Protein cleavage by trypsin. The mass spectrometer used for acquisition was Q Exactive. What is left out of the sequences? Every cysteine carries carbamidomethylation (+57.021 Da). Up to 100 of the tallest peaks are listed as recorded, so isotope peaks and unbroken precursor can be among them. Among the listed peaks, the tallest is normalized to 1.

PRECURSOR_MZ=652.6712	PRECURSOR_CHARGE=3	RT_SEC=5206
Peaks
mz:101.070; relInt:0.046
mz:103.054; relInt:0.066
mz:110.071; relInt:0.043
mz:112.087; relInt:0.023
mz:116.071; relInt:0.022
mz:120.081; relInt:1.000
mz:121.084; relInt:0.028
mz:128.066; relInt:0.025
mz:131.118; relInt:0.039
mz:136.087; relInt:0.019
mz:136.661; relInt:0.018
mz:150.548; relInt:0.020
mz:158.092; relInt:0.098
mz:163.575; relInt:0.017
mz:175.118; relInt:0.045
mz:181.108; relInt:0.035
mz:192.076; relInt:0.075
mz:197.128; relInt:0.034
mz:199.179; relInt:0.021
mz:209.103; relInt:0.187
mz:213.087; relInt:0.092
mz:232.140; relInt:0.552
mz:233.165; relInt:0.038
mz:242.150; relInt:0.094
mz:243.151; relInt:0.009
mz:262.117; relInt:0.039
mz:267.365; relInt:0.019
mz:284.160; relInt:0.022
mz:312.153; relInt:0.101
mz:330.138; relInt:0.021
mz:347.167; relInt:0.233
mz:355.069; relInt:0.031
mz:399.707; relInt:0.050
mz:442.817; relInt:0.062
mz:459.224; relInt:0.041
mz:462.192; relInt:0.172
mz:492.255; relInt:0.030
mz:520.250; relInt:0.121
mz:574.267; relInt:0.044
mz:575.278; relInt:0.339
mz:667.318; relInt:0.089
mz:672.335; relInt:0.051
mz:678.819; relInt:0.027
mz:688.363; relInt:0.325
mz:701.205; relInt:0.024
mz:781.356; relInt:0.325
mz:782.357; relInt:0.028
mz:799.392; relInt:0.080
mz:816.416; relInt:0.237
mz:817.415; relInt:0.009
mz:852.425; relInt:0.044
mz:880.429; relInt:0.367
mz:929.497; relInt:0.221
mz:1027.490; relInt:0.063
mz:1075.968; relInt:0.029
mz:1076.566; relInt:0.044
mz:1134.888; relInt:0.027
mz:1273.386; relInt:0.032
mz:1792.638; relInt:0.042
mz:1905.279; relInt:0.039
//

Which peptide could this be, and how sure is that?
AHPDVFNVFLQILDDGR
Chance of being right: 99%

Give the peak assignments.
175.118 → y1
232.140 → y2
347.167 → y3
462.192 → y4
575.278 → y5
688.363 → y6
816.416 → y7
929.497 → y8
1076.566 → y9
209.103 → b2
520.250 → b5
667.318 → b6
781.356 → b7
880.429 → b8
1027.490 → b9
158.092 → y1-NH3
330.138 → y3-NH3
799.392 → y7-NH3
399.707 → y7-H2O^2+
181.108 → a2
492.255 → a5
213.087 → int PD
242.150 → int LQ
262.117 → int FN
312.153 → int PDV
459.224 → int PDVF
672.335 → int PDVFNV
101.070 → imm(Q)
110.071 → imm(H)
112.087 → imm(R-NH3)
120.081 → imm(F)
121.084 → imm(F) isotope
243.151 → int LQ isotope
782.357 → b7 isotope
817.415 → y7 isotope

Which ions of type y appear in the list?
y1, y2, y3, y4, y5, y6, y7, y8 and y9.